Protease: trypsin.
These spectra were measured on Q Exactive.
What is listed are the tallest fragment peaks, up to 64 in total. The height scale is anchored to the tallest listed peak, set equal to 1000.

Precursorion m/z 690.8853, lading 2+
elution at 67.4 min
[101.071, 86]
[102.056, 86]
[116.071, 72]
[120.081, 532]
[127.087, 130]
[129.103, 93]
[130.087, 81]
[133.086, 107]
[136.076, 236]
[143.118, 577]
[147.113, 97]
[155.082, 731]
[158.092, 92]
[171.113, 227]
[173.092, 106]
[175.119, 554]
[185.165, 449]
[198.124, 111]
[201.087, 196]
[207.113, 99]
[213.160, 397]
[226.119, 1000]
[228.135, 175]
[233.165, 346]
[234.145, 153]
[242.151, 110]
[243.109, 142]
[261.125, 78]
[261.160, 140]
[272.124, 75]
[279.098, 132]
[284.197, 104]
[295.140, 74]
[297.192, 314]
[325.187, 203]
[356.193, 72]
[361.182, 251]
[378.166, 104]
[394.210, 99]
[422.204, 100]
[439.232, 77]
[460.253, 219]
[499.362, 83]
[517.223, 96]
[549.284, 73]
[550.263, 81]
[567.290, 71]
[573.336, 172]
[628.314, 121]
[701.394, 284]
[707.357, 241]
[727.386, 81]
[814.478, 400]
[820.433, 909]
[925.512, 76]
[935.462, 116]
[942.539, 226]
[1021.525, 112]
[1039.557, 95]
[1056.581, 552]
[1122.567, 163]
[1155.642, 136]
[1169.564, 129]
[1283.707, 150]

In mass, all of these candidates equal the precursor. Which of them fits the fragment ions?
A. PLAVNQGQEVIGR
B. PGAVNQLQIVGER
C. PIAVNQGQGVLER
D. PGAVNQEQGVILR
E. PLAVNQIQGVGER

The answer is B.

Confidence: 0.99
Peaks accounted for: 101.071 [imm. Q], 102.056 [imm. E], 127.087 [a2], 143.118 [internal AV-28], 155.082 [b2], 158.092 [y1-17], 171.113 [internal AV], 175.119 [y1], 185.165 [internal IV-28], 198.124 [a3], 213.160 [internal IV], 226.119 [b3], 228.135 [internal GAV], 242.151 [internal QL], 243.109 [internal NQ], 297.192 [a4], 325.187 [b4], 356.193 [internal NQL], 361.182 [y3], 422.204 [b5-17], 439.232 [b5], 460.253 [y4], 550.263 [b6-17], 567.290 [b6], 573.336 [y5], 701.394 [y6], 814.478 [y7], 925.512 [y8-17], 942.539 [y8], 1039.557 [y9-17], 1056.581 [y9], 1155.642 [y10], 1283.707 [y12]